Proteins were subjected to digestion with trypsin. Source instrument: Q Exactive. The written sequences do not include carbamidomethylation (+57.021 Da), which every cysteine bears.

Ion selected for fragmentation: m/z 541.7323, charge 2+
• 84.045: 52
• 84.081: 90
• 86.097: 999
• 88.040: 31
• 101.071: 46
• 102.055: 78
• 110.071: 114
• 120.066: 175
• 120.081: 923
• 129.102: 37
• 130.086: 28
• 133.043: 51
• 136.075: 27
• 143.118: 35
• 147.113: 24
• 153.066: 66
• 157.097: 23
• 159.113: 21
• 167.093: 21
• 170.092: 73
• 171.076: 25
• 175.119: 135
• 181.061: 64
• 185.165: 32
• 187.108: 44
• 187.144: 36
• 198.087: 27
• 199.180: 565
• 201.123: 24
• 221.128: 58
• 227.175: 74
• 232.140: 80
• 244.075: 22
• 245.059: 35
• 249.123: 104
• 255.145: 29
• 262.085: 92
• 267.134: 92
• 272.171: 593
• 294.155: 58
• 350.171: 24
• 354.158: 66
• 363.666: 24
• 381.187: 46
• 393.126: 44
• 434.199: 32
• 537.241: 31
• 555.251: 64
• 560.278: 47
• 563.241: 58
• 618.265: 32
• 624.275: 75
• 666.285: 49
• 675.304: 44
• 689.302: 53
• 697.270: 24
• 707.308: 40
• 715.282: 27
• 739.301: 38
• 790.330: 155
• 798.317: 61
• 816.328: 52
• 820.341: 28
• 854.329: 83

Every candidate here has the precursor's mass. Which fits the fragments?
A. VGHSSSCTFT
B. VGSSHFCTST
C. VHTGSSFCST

The answer is A. How many b and y ions match? 8 for A, 2 for B and 1 for C.

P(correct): 0.99
Peak annotations: 120.081 = immonium F, 120.066 = y1, 110.071 = immonium H, 249.123 = y2-H2O, 267.134 = y2, 102.055 = y1-H2O, 555.251 = b6, 798.317 = b8-H2O, 294.155 = b3, 816.328 = b8, 133.043 = immonium C(cam), 381.187 = b4, 129.102 = a2, 537.241 = b6-H2O, 715.282 = b7, 697.270 = b7-H2O, 350.171 = y3-H2O, 157.097 = b2